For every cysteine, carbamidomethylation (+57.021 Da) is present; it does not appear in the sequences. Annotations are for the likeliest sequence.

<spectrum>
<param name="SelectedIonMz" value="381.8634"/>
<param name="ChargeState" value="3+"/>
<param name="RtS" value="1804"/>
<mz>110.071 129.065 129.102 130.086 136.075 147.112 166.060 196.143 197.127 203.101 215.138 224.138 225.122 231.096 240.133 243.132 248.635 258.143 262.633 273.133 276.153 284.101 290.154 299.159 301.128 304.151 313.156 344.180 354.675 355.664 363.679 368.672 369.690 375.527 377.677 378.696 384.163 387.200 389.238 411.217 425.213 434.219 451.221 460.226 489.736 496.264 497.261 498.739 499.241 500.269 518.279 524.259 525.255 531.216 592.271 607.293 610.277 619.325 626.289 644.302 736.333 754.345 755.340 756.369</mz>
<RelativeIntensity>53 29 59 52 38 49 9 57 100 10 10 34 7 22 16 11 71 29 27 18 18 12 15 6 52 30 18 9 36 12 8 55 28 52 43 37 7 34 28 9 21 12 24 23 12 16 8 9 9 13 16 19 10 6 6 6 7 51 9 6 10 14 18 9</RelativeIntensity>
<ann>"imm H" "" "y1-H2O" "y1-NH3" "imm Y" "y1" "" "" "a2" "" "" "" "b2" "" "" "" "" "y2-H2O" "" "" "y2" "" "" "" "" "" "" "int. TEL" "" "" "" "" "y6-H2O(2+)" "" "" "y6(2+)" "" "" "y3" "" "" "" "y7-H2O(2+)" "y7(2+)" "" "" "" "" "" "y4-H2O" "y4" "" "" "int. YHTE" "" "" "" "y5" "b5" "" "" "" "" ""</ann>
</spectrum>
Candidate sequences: {"(pyro)-QIYHTELEK": "fairly high, 90%"}
PTMs: cyclisation to pyroglutamate on the N-terminus; Formula: C52H78N12O17; Intensity explained: 42%; Neutral mass: 1142.568 Da; Residues the ladder does not order: Q1-I2

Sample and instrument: The sample under study is from Homo sapiens. Protein digestion was performed with trypsin. Fragmentation = HCD.